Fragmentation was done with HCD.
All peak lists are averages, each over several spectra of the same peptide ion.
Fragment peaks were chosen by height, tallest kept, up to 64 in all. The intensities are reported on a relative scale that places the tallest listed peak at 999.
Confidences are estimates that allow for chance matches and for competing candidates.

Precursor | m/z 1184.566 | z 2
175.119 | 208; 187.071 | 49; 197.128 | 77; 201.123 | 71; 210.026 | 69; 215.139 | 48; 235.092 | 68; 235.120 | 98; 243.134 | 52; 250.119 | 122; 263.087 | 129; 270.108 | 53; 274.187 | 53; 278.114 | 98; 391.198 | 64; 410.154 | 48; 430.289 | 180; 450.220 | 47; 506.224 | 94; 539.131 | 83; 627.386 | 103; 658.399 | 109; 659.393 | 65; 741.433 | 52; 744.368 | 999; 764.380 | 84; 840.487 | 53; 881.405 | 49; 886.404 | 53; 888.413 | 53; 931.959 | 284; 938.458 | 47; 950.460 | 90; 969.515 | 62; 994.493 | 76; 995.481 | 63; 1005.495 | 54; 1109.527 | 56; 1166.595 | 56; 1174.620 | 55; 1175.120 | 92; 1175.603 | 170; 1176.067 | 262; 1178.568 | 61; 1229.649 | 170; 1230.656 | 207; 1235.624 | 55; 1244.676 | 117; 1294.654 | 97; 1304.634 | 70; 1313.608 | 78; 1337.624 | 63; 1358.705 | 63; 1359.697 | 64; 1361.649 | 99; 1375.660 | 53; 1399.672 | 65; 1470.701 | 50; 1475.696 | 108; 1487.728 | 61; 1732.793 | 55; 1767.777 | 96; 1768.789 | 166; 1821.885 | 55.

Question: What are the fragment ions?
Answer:
m/z 175.12: y1
m/z 197.13: int. TL-H2O
m/z 215.14: int. TL
m/z 243.13: int. LE
m/z 250.12: a2
m/z 274.19: y2
m/z 278.11: b2
m/z 391.20: b3
m/z 430.29: y3
m/z 506.22: b4
m/z 658.40: y5
m/z 659.39: y5 M+1
m/z 744.37: y13++
m/z 881.41: b7
m/z 931.96: y16++
m/z 1470.70: y13-NH3
m/z 1487.73: y13
m/z 1732.79: y15-NH3

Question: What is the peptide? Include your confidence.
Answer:
- NYIDIFDGGPTLEC(cam)DIDRVR (99%)

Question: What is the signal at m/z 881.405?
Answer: The signal at m/z 881.405 corresponds to b7, namely the first 7 residues (NYIDIFD), charge 1+.

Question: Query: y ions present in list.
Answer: y1, y2, y3, y5, y13 and y16.

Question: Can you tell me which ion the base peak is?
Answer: m/z: 744.368 | Ion: y13++ | Description: the last 13 residues (GGPTLECDIDRVR), charge 2+

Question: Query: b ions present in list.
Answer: b2, b3, b4 and b7.